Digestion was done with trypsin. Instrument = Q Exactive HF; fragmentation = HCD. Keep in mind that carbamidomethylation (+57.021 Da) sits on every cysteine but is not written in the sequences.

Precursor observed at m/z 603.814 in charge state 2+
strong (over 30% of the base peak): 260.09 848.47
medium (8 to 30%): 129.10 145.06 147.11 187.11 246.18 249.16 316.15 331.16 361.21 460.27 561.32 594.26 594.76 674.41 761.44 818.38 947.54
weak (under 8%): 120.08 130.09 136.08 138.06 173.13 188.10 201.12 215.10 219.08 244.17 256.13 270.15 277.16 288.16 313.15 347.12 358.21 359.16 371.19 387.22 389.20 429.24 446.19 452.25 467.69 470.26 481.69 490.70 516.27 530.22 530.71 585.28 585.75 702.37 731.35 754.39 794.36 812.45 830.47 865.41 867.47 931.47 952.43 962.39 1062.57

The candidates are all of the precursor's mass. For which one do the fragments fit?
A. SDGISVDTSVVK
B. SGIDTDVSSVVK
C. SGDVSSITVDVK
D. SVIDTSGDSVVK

C, i.e. SGDVSSITVDVK.

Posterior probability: 99%
Annotated peaks:
y1-H2O	129.10
y1-NH3	130.09
b2	145.06
y1	147.11
internal SI-CO	173.13
internal VS	187.11
internal SI	201.12
internal DV	215.10
y2	246.18
b3	260.09
internal SSI-H2O	270.15
internal SSI	288.16
internal TVD	316.15
a4	331.16
b4	359.16
y3	361.21
internal VSSI	387.22
internal SSIT	389.20
internal ITVD	429.24
b5	446.19
y4	460.27
y5	561.32
y6	674.41
y7	761.44
y8-H2O	830.47
y8	848.47
y9	947.54
y10	1062.57